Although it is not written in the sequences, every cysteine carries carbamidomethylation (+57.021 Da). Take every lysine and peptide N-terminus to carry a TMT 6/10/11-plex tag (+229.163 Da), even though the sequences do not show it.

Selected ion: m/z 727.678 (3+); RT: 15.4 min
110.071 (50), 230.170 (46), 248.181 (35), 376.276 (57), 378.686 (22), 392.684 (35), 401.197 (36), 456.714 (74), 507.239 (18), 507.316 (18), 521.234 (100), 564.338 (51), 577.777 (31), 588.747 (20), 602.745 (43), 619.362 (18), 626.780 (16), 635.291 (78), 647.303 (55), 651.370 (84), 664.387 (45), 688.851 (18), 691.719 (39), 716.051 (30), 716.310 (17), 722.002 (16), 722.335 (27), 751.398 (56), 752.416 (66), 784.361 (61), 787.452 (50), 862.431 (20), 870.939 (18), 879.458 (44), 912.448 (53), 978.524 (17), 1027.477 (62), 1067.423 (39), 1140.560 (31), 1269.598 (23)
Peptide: CQEHQELDCTSGMK [99%]
Modified residues: only the fixed ones; Calculated monoisotopic mass: 2180.0066 Da; Intensity explained: 62%; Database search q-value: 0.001; Protein match: A-kinase anchor protein 4 (AKAP4, Q5JQC9); Position in protein: 677-690; Taxon: Homo sapiens; Observed mass: 2180.012 Da
Annotated peaks: 376.276: y1, 507.316: y2, 564.338: y3, 651.370: y4, 752.416: y5, 912.448: y6, 1027.477: y7, 1140.560: y8, 647.303: b3, 784.361: b4, 392.684: b4 2+, 456.714: b5 2+, 521.234: b6 2+, 577.777: b7 2+, 635.291: b8 2+, 626.780: b8-NH3 2+, 722.002: parent-NH3 3+, 110.071: Imm-H, 230.170: whole tag, 722.335: parent-NH3 3+ isotope

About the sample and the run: Organism: Homo sapiens. Sample details: material: sperm from semen; clinical group: normal. For digestion, trypsin was used. Which instrument and fragmentation? Orbitrap Fusion and HCD.